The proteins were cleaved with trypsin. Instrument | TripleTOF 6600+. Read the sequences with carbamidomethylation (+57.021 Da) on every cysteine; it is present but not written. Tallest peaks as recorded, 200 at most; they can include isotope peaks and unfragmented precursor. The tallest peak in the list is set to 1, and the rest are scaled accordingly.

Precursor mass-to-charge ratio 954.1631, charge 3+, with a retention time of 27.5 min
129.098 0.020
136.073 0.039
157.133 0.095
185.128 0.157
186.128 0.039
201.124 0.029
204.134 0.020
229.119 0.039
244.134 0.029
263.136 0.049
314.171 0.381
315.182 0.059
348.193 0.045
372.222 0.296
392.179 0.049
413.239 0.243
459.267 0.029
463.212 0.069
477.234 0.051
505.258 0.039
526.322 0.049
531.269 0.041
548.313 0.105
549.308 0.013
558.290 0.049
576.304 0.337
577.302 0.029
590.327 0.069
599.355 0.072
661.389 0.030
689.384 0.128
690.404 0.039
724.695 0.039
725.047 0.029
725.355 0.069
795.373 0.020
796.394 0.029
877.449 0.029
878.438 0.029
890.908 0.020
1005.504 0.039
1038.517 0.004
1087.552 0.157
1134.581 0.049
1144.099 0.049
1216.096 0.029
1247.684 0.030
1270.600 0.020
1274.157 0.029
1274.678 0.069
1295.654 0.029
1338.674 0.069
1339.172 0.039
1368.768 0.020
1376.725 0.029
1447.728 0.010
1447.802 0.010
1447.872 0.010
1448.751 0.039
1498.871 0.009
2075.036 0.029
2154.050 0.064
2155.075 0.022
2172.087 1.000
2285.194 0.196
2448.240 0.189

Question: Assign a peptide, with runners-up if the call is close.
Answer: AIEVYIPSQAVNQAELEKYDNIPAGK
Confidence: 99%

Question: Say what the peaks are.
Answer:
mz,ion
136.073,immonium Y
157.133,a2
185.128,b2
201.124,int EV-28
204.134,y2
229.119,int EV
314.171,b3
372.222,y4
392.179,int EVY
413.239,b4
558.290,b5-18
576.304,b5
577.302,b5 13C
599.355,y6
661.389,a6
689.384,b6
877.449,y8
1134.581,y10
1216.096,y22-17^2+
1274.157,y23^2+
1338.674,y24^2+
1339.172,y24^2+ 13C
1376.725,y12
1447.728,y13
2075.036,y19
2172.087,y20
2285.194,y21
2448.240,y22

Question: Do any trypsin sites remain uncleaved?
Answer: 1; cleavage was missed after K18.

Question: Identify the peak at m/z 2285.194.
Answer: m/z 2285.194 is identified as y21, representing the last 21 residues (IPSQAVNQAELEKYDNIPAGK), charge 1+.

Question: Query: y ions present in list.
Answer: y2, y4, y6, y8, y10, y12, y13, y19, y20, y21, y22, y23 and y24.